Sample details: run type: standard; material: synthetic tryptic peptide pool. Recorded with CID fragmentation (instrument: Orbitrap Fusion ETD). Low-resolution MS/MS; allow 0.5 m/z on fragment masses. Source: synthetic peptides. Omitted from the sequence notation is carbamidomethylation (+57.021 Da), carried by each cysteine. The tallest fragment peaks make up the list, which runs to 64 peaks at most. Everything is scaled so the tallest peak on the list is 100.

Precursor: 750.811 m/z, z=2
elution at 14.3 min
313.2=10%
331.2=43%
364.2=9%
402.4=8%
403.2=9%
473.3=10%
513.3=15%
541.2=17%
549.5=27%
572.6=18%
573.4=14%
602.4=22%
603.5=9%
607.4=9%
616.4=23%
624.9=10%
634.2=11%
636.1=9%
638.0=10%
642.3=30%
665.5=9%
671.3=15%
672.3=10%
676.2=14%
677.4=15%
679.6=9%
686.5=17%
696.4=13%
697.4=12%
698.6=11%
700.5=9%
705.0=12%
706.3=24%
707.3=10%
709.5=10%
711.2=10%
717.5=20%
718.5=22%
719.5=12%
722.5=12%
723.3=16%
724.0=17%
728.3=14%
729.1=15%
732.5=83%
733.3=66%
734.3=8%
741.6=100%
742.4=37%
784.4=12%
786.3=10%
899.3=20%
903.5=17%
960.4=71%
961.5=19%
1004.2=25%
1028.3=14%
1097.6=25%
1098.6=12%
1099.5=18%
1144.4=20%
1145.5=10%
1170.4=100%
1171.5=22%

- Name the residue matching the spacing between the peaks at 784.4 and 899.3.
  Observed 114.9, residue mass 115.0, matched to aspartate (D).

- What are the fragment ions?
    331.2 y3 +PSK
  402.4 y4 +A
  473.3 y5 +A
  602.4 y6 +E
  717.5 y7 +D
  903.5 y9 +GE
  960.4 y10 +G
  1097.6 y11 +H
  549.5 y11(2+)
  642.3 y12(2+) +W
  722.5 y13(2+) +C
  541.2 b4
  784.4 b7 +GGE
  899.3 b8 +D
  1028.3 b9 +E
  1099.5 b10 +A
  1170.4 b11 +A
  313.2 y3-18
  513.3 a4
  741.6 precursor-18(2+)
  603.5 y6 isotope
  961.5 y10 isotope
  1098.6 y11 isotope
  1171.5 b11 isotope

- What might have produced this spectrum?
  GCWHGGEDEAAPSK
Posterior probability: 99%

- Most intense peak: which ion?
  The annotation at m/z 741.6 is precursor-18(2+), which stands for the whole peptide after loss of water.

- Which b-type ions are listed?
  b4, b7, b8, b9, b10 and b11.